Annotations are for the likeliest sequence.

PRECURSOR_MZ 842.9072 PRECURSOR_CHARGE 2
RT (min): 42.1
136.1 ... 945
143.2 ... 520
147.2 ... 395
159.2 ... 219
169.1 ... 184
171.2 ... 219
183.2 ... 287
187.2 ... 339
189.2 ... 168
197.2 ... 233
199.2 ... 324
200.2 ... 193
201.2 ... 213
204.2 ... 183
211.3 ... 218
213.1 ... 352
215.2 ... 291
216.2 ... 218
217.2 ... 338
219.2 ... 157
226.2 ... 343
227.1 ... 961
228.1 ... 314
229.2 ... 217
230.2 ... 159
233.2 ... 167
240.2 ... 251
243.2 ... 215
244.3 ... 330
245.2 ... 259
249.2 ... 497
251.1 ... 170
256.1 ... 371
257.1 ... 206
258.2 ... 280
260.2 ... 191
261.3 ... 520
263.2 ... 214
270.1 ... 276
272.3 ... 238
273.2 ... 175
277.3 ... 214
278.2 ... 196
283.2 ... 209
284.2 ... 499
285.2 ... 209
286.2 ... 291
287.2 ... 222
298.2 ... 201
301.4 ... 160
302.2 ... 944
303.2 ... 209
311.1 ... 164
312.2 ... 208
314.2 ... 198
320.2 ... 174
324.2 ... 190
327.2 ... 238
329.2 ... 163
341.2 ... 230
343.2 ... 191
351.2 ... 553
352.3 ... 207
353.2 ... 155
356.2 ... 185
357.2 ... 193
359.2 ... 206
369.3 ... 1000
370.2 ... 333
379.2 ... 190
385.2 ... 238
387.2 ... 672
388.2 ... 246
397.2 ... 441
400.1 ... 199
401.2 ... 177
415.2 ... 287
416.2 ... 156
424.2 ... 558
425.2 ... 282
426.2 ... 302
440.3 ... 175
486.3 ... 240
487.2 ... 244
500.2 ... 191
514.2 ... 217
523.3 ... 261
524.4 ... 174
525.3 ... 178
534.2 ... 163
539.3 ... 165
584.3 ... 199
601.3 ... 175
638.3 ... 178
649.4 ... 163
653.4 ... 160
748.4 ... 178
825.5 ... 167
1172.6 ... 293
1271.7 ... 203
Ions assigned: 147.2 [y1 +K] | 261.3 [y2 +N] | 424.2 [y3 +Y] | 523.3 [y4 +V] | 638.3 [y5 +D] | 302.2 [b3 +EDG] | 415.2 [b4 +I] | 514.2 [b5 +V] | 243.2 [y2-H2O] | 227.1 [b2-H2O] | 284.2 [b3-H2O] | 397.2 [b4-H2O] | 217.2 [a2] | 486.3 [a5] | 136.1 [Imm-Y]
Possible sequences:
#1 EDGIVFDGLTDVYNK (99%)
Calculated mass: 1683.7992 Da; Precursor error: +0.4 ppm; Share of listed intensity explained: 25%; Source protein: acetyl-CoA C-acetyltransferase (LOC726218, A0A7M7MX98); Location: 161-175; Species: Apis mellifera; Precursor neutral mass: 1683.800 Da; Order not fixed by the main ion series: E1-G3, F6-T10

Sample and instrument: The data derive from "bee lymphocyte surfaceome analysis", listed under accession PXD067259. Source organism: Apis mellifera. Recorded for this sample: material: hemocytes; extract: cell-surface tryptic shaving peptides. Digestion protease: trypsin. The instrument in this experiment was Orbitrap Exploris 240; ions were fragmented by HCD. Fragment m/z values are accurate only to about 0.5.